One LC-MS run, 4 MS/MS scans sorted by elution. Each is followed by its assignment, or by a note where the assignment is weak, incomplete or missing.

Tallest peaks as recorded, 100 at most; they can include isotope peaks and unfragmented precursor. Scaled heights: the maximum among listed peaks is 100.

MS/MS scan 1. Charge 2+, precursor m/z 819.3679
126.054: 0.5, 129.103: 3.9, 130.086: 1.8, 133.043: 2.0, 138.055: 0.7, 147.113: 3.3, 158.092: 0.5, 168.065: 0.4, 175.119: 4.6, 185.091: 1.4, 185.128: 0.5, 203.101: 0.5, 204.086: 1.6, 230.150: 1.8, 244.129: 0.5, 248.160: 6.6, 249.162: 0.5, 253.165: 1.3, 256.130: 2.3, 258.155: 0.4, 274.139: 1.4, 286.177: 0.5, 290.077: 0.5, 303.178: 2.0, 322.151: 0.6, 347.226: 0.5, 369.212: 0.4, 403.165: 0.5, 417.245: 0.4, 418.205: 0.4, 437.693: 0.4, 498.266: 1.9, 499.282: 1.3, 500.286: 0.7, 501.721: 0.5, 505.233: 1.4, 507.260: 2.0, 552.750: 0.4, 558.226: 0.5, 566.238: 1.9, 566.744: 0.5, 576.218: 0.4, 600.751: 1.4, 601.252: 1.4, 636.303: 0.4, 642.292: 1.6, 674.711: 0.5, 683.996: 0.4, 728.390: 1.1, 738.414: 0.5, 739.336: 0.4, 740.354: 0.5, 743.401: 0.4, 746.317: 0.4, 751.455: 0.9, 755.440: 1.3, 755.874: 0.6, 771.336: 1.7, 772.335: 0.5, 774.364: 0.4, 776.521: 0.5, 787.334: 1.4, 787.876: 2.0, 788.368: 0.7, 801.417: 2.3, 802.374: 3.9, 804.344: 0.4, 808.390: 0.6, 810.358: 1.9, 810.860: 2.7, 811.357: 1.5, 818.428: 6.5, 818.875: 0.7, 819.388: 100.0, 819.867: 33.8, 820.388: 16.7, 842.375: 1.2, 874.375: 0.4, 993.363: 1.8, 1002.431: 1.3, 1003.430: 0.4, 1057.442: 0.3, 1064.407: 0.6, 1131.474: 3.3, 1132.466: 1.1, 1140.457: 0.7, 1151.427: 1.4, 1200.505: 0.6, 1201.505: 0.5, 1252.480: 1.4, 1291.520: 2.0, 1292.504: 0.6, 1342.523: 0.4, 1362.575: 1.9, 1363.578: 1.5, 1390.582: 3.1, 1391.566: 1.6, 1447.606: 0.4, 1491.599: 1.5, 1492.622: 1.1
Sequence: [Delta:H(2)C(2)]-LRSDC[Carbamidomethyl]ESQEC[Carbamidomethyl]VTK
Posterior probability: 55%
Other possibilities: none close
Matched peaks: y1-H2O+ at 129.103, y1-NH3+ at 130.086, imm. C(cam) at 133.043, y1+ at 147.113, y2-H2O+ at 230.150, y2+ at 248.160, y2+ isotope at 249.162, y3+ at 347.226, b7++ at 437.693, b4+ at 498.266, b8++ at 501.721, y4+ at 507.260, b9++ at 566.238, b9++ isotope at 566.744, y5+ at 636.303, b12++ at 746.317, b6+ at 787.334, p-H2O++ at 810.358, p-NH3++ at 810.860, p-NH3++ isotope at 811.357, b7+ at 874.375, b8+ at 1002.431, b8+ isotope at 1003.430, b9+ at 1131.474, y9+ at 1140.457, b10+ at 1291.520, y11+ at 1342.523, a11+ at 1362.575, a11+ isotope at 1363.578, b11+ at 1390.582, b12+ at 1491.599

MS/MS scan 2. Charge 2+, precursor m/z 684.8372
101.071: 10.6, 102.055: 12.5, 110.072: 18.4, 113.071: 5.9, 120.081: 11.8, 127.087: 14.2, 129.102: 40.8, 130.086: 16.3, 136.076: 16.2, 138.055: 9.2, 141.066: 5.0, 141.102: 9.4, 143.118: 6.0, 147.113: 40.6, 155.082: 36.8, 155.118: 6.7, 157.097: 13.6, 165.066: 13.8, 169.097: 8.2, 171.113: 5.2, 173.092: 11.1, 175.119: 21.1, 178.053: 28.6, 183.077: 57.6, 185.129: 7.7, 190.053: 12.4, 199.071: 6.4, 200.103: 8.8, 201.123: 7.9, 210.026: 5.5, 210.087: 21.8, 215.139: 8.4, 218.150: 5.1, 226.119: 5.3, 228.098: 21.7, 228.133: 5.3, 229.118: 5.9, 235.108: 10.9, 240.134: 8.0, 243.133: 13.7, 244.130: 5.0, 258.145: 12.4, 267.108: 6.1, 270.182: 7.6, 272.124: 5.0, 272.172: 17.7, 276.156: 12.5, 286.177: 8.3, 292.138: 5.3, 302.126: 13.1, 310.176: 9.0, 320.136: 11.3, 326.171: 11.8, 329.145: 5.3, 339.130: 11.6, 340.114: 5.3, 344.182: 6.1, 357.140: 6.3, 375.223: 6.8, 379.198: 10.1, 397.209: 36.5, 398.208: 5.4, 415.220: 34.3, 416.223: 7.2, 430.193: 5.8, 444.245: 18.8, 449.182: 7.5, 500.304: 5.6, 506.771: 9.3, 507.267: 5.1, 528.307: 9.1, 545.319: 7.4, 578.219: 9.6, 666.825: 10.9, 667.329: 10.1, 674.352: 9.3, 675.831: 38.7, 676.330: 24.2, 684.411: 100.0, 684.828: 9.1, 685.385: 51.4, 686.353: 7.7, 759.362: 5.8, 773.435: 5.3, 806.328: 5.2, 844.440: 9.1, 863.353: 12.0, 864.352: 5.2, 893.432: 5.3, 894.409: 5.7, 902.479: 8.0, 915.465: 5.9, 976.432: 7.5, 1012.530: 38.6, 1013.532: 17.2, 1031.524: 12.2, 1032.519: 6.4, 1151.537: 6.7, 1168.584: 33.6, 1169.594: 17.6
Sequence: [Delta:H(2)C(2)]-NSEPAGLETPEAK
Posterior probability: 80%
Other possibilities: none close
Matched peaks: imm. E at 102.055, a1+ at 113.071, y1-H2O+ at 129.102, y1-NH3+ at 130.086, b1+ at 141.066, y1+ at 147.113, a2+ at 200.103, y2-NH3+ at 201.123, b2-H2O+ at 210.087, y2+ at 218.150, int. PAG at 226.119, b2+ at 228.098, int. LET-H2O at 326.171, a3+ at 329.145, b3-H2O+ at 339.130, b3-NH3+ at 340.114, int. LET at 344.182, b3+ at 357.140, y4+ at 444.245, y10++ at 506.771, p-H2O++ at 675.831, p-H2O++ isotope at 676.330, y8+ at 844.440, y10+ at 1012.530, y10+ isotope at 1013.532

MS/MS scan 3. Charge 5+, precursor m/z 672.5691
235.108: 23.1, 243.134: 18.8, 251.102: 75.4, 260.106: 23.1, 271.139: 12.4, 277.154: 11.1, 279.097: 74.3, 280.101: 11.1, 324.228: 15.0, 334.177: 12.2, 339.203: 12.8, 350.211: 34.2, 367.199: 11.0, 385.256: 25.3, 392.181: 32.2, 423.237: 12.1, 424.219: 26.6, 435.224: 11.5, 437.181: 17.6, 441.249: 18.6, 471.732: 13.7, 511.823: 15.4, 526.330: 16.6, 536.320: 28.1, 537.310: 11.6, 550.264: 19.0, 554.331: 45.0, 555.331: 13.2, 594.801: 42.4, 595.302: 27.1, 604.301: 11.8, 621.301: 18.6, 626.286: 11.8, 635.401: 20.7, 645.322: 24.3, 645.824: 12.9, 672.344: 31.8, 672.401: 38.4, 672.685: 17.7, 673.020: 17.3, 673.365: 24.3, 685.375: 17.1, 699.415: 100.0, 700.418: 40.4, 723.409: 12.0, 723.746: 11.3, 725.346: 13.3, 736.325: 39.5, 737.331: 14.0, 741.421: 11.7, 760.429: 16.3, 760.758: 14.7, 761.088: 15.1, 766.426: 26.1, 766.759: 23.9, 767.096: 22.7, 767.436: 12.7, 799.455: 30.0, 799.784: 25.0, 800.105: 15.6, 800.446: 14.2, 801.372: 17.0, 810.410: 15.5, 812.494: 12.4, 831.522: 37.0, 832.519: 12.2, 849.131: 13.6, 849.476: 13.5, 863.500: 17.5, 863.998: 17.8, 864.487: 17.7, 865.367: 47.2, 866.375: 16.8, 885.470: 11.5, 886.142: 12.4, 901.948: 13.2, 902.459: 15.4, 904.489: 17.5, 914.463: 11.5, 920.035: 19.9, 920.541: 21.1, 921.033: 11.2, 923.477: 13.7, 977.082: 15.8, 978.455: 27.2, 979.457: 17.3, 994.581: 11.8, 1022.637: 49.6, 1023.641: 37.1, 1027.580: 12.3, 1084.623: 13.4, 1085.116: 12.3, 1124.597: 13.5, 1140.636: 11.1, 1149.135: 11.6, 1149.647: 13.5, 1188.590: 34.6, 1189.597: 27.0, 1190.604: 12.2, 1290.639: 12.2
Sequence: QAALGIMQM[Oxidation]VEDTLIEHAHTKPLLPSQLVR as its M+3 isotope
Posterior probability: 99%
Other possibilities: none close
Matched peaks: b3+ at 271.139, int. PLL at 324.228, y6++ at 350.211, b4-NH3+ at 367.199, b5-H2O+ at 423.237, b5-NH3+ at 424.219, b5+ at 441.249, y9++ at 511.823, b6-H2O+ at 536.320, b6-NH3+ at 537.310, b6+ at 554.331, b6+ isotope at 555.331, b7+ at 685.375, y6+ at 699.415, y6+ isotope at 700.418, y19+++ at 723.409, y19+++ isotope at 723.746, y20+++ at 766.426, y20+++ isotope at 766.759, y20+++ 2nd isotope at 767.096, y20+++ 3rd isotope at 767.436, y21+++ at 799.455, y21+++ isotope at 799.784, y7+ at 812.494, y15++ at 863.500, y15++ isotope at 863.998, y16++ at 920.035, y16++ isotope at 920.541, y9+ at 1022.637, y9+ isotope at 1023.641, y19++ at 1084.623, y19++ isotope at 1085.116, y20-NH3++ at 1140.636, y20++ at 1149.135, y20++ isotope at 1149.647, b11+ at 1188.590, b11+ isotope at 1189.597, b11+ 2nd isotope at 1190.604

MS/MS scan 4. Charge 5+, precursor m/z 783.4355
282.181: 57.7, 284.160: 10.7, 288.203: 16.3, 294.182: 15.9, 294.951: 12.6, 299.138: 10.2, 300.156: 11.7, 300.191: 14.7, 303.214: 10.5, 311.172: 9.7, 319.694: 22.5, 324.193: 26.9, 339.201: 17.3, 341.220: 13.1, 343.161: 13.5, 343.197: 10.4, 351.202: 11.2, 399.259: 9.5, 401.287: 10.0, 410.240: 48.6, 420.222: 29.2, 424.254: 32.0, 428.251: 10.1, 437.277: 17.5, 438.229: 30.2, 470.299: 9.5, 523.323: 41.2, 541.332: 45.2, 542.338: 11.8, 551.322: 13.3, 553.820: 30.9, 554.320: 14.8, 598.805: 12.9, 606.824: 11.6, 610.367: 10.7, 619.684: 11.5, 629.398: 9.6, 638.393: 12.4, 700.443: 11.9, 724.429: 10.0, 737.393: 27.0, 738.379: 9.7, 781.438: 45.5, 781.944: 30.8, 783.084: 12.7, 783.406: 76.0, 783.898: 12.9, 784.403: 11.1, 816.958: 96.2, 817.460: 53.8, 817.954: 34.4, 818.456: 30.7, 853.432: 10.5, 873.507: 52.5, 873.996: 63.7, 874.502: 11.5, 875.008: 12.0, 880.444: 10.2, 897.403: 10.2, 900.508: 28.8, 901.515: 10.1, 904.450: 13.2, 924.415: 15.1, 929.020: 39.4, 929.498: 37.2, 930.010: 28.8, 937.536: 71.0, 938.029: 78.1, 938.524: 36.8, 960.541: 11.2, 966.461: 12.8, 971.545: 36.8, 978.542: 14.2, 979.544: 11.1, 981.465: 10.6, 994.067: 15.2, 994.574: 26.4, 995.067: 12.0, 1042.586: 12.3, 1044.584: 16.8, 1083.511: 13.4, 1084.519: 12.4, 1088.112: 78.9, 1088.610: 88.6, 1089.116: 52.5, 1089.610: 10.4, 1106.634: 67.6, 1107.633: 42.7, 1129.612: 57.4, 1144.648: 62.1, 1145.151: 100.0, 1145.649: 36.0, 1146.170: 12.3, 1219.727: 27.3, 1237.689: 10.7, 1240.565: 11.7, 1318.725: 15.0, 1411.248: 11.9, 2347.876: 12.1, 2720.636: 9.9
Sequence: LSVVAAPPVGSIGEC[Carbamidomethyl]SVISTIQLADQVLPHLLEVDRK as its M+2 isotope
Posterior probability: 99%
Other possibilities: none close
Matched peaks: b3-H2O+ at 282.181, int. PPV at 294.182, int. IGE at 300.156, b3+ at 300.191, y2+ at 303.214, int. VAAP at 339.201, int. QVL at 341.220, int. DQV at 343.161, int. TIQ at 343.197, int. PPVG at 351.202, b4+ at 399.259, y7-NH3++ at 428.251, b5+ at 470.299, b6-H2O+ at 523.323, b6+ at 541.332, b6+ isotope at 542.338, int. PPVGSI at 551.322, y9++ at 553.820, y9++ isotope at 554.320, y10++ at 610.367, b7+ at 638.393, y13++ at 781.438, y13++ isotope at 781.944, y14++ at 816.958, y14++ isotope at 817.460, y14++ 2nd isotope at 817.954, y14++ 3rd isotope at 818.456, y15++ at 873.507, y16-NH3++ at 929.020, y16++ at 937.536, b11-H2O+ at 960.541, y26+++ at 978.542, y17++ at 994.067, y17++ isotope at 994.574, y18++ at 1044.584, y19++ at 1088.112, y19++ isotope at 1088.610, y19++ 2nd isotope at 1089.116, y19++ 3rd isotope at 1089.610, y9+ at 1106.634, y9+ isotope at 1107.633, y20++ at 1144.648, y20++ isotope at 1145.151, y20++ 2nd isotope at 1145.649, y10+ at 1219.727, y22++ at 1237.689

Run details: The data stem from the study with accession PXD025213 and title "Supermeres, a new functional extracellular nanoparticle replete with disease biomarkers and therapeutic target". Biological source: Homo sapiens. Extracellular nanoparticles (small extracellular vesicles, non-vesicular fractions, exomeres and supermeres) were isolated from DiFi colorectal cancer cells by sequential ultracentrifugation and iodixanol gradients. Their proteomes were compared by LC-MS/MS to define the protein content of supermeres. Proteolysis: trypsin. Setup: Q Exactive Plus, HCD.